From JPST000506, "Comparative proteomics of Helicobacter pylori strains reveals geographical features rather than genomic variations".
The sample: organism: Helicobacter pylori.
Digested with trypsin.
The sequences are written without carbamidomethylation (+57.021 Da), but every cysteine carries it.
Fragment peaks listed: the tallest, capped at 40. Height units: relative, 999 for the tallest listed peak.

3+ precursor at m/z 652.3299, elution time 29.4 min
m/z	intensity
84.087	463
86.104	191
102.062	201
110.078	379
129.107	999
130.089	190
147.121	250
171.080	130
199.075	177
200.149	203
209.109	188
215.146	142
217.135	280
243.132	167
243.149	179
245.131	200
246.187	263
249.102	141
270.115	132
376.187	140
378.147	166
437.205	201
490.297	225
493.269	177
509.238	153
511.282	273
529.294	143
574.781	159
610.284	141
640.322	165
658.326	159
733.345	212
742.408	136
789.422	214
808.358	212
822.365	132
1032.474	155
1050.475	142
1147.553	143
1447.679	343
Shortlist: {"ESAKLELEEHANNPFVK": "90%"}
Mods: none
Monoisotopic mass: 1953.9796 Da
Mass error: -6.0 ppm
Matched intensity: 28%
Backbone bonds with an ion: 4 of 16
Source protein: Acyl-[acyl-carrier-protein]--UDP-N-acetylglucosamine O-acyltransferase (lpxA, O25927)
Location: 226-242
Organism: Helicobacter pylori
Stretches of unproven order: E1-L5, L7-H10, A11-N13, P14-K17
Matched peaks: y_1-17 130.09, b_2-18 199.08, y_4 490.30, LEEH internal 509.24, b_5-18 511.28, b_5 529.29, b_10-18^2 574.78, b_6-18 640.32, b_6 658.33, b_13^2 733.35, y_7 789.42, b_13-18 1447.68